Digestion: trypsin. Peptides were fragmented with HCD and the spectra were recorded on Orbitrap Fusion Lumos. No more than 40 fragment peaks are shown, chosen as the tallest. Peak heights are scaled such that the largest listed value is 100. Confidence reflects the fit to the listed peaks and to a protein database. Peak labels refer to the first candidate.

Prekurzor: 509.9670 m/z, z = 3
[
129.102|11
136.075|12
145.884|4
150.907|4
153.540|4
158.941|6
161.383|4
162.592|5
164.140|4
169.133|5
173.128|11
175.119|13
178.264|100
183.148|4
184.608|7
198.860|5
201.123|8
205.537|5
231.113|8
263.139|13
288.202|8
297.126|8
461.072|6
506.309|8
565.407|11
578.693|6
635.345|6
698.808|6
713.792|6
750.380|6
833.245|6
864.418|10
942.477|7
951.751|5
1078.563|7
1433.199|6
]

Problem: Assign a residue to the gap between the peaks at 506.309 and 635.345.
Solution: The spacing comes out at 129.036. That corresponds to glutamate (E), residue mass 129.043.

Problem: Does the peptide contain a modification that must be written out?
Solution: Negative.

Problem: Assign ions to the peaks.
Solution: {"y(1)": 175.119, "y(2)": 288.202, "y(4)": 506.309, "y(5)": 635.345, "y(6)": 750.380, "y(7)": 864.418, "b(5)": 565.407, "b(3)-H2O^2+": 169.133}

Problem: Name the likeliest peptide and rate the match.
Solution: KLLPLVNDEAFIR - confident

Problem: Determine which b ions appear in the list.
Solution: b5.

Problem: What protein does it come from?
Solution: Alpha-1,4 glucan phosphorylase (PYGB, A0A2I3MW22, Papio anubis), residues 521 to 533.